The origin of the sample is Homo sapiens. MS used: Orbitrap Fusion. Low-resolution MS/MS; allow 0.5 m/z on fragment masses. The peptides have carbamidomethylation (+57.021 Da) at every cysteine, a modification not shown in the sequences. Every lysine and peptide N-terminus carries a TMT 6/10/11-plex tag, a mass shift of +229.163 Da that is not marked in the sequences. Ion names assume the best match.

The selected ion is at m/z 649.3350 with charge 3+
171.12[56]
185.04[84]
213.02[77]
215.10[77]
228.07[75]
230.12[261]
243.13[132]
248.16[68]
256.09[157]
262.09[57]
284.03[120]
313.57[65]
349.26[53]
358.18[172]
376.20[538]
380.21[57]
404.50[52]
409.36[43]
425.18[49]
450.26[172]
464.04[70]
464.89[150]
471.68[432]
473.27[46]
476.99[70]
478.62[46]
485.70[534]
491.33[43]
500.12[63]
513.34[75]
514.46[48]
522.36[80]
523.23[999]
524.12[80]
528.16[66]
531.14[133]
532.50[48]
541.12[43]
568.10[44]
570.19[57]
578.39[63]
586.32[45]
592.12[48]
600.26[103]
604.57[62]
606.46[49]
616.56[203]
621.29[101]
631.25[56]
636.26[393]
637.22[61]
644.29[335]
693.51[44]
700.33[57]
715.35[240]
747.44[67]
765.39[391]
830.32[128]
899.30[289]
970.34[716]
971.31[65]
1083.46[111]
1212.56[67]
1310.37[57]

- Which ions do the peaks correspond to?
  262.09: y2²⁺; 358.18: y1-H2O or b5²⁺; 376.20: y1; 450.26: b7-H3PO4²⁺; 485.70: b8-H3PO4²⁺; 523.23: y2; 524.12: y2 13C; 531.14: b3; 636.26: y3; 637.22: y3 13C; 644.29: b4; 715.35: b5; 747.44: y4-H2O; 765.39: y4; 830.32: b6 or y12²⁺; 899.30: b7-H3PO4; 970.34: b8-H3PO4; 971.31: b8-H3PO4 13C; 1083.46: b9-H3PO4; 1212.56: b10-H3PO4; 1310.37: b10

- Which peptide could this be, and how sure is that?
  GDELADS[Phospho]ALEIFK [0.99]